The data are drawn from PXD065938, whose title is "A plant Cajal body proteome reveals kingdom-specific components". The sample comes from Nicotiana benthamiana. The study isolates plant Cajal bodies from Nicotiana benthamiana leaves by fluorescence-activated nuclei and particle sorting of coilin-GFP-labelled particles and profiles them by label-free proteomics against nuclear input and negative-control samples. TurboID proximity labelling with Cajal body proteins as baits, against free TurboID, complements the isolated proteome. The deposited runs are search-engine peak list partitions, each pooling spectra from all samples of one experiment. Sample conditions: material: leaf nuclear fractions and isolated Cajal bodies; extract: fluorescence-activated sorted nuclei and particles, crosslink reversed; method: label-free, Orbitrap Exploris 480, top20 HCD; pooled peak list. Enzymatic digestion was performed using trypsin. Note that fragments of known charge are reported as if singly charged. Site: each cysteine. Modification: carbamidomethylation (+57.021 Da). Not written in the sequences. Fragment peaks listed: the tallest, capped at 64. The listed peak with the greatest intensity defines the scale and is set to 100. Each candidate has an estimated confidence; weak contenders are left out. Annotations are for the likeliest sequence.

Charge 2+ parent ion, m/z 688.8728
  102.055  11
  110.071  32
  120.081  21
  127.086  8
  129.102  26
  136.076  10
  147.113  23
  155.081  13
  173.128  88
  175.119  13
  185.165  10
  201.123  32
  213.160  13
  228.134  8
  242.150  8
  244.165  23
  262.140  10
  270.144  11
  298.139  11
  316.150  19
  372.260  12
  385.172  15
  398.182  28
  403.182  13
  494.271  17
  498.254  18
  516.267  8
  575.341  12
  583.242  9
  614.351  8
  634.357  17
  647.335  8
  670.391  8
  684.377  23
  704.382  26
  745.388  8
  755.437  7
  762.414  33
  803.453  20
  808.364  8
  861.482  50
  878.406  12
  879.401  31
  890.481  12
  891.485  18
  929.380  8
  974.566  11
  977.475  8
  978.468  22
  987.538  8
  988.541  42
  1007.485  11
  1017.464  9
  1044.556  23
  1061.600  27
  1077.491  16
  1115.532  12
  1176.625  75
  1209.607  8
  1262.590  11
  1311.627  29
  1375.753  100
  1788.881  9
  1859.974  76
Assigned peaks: 147.11 y1, 244.17 y2, 372.26 y3, 634.36 y5, 762.41 y6, 861.48 y7, 974.57 y8, 1061.60 y9, 1176.63 y10, 201.12 b2, 316.15 b3, 403.18 b4, 516.27 b5, 129.10 y1-H2O, 745.39 y6-NH3, 298.14 b3-H2O, 385.17 b4-H2O, 498.25 b5-H2O, 173.13 a2, 185.17 internal LV-CO, 213.16 internal LV, 228.13 internal VQ, 120.08 Imm-F
Best hit: SIDSLVQFDKPK
How sure: very strong
Not ruled out: none in contention
Chemical formula: C62H101N15O20
Calculated monoisotopic mass: 1375.7347 Da
Backbone bonds with an ion: 9 of 11
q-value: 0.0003
Observed mass: 1375.731 Da
Order not fixed by the main ion series: S1-I2, F8-D9